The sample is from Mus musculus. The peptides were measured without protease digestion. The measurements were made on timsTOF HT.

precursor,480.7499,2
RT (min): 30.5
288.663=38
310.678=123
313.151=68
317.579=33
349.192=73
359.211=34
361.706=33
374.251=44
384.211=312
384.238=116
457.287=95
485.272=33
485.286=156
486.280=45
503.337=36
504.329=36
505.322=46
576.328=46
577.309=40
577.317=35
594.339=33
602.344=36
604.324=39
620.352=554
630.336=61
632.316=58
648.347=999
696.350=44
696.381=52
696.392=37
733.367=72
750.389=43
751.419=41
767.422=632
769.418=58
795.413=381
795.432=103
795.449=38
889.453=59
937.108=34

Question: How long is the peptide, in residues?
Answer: Number of residues: 8.

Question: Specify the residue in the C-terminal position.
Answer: The residue is phenylalanine (F).

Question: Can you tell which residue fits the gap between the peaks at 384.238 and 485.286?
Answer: The residue mass of threonine (T) is 101.048, which matches the gap of 101.048.

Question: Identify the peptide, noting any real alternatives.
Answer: AGVRTYFF
P(correct): 0.99

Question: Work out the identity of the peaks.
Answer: 313.15 [y2]; 384.24 [b4]; 457.29 [a5]; 485.29 [b5]; 620.35 [a6]; 630.34 [b6-18]; 648.35 [b6]; 733.37 [y5]; 767.42 [a7]; 795.41 [b7]; 889.45 [y7]

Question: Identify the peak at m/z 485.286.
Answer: m/z 485.286 is identified as b5, representing the first 5 residues (AGVRT), charge 1+.